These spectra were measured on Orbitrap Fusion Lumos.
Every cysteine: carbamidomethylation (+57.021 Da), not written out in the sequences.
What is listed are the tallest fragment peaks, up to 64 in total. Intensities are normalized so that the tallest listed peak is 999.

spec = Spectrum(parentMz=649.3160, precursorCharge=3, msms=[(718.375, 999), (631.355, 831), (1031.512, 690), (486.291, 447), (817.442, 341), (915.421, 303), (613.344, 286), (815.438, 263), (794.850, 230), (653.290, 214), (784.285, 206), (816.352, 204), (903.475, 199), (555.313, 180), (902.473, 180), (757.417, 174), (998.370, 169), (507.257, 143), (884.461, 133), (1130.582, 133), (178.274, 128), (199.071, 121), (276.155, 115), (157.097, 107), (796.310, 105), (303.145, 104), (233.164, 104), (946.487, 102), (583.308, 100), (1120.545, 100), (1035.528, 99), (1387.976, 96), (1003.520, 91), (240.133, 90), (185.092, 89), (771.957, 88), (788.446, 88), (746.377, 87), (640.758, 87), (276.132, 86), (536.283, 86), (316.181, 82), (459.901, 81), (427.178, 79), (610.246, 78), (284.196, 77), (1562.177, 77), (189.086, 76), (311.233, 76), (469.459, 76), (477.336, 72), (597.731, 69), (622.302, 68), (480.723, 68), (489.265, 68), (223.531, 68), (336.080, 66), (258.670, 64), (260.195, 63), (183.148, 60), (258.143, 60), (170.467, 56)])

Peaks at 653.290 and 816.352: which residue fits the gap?
The step is 163.062; tyrosine (Y) has residue mass 163.063 and matches it.

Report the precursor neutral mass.
It is 1944.926 Da, since (m/z − 1.00728) × 3 gives that value.

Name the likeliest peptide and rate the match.
YRPLTPSSEVYS(ph)PIEK
Confidence: 99%

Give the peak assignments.
* 276.155 = y2 +EK
* 486.291 = y4 +PI
* 653.290 = y5 +S(ph)
* 816.352 = y6 +Y
* 915.421 = y7 +V
* 631.355 = b5
* 316.181 = b5 2+
* 815.438 = b7 +PS
* 902.473 = b8 +S
* 1031.512 = b9 +E
* 1130.582 = b10 +V
* 258.143 = y2-H2O
* 555.313 = y5-H3PO4
* 718.375 = y6-H3PO4
* 817.442 = y7-H3PO4
* 946.487 = y8-H3PO4
* 1120.545 = y10-H3PO4
* 303.145 = b2-NH3
* 613.344 = b5-H2O
* 884.461 = b8-H2O
* 507.257 = b9-H2O 2+
* 1003.520 = a9
* 157.097 = internal PS-CO
* 185.092 = internal PS
* 583.308 = internal PLTPSS
* 903.475 = b8 isotope

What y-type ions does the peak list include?
y2, y4, y5, y6 and y7.

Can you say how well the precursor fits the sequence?
Compared with the calculated m/z (649.3151), the error amounts to +1.4 ppm.

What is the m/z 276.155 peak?
m/z 276.155: y2, the last 2 residues (EK), charge 1+.

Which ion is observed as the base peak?
The ion y6-H3PO4 gives the peak at m/z 718.375; it corresponds to the last 6 residues (YSPIEK), charge 1+ after loss of phosphoric acid.